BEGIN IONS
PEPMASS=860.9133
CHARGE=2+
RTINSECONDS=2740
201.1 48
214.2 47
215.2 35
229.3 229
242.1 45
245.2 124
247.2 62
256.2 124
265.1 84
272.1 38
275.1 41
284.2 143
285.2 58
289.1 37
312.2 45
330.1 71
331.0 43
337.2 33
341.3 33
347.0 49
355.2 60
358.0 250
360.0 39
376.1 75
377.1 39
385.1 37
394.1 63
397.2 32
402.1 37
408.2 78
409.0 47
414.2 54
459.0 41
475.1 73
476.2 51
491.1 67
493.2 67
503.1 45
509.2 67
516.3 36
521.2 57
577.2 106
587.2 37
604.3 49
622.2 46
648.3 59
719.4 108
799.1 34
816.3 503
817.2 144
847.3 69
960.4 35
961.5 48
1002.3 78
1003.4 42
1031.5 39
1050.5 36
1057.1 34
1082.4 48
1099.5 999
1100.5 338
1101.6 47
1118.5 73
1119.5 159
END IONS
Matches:
- LDEYTPWPAASLSDR (near certain, 99%)
Error: +0.9 ppm
Share of listed intensity explained: 51%
From protein: Uncharacterized protein YbbA (ybbA, P55192)
Organism: Bacillus subtilis
Stretches of unproven order: L1-E3, P6-W7, P8-A9, S11-L12, S13-R15
Identified fragments: {"377.1": "y3", "577.2": "y5", "648.3": "y6", "816.3": "y8", "1099.5": "y10", "358.0": "b3", "521.2": "b4", "622.2": "b5", "272.1": "y2-18", "1082.4": "y10-17", "503.1": "b4-18", "604.3": "b5-18", "201.1": "a2", "330.1": "a3", "719.4": "y7 or b6", "817.2": "y8+i", "1100.5": "y10+i"}

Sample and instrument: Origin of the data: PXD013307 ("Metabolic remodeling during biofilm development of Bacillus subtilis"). Sample from Bacillus subtilis subsp. subtilis NCIB 3610 = ATCC 6051 = DSM 10. The sample: strain: NCIB 3610; material: pellicle biofilm cells; time: 32 h. The peptides result from digestion with trypsin. Fragmentation was done with HCD. Fragment tolerance: 0.5 m/z.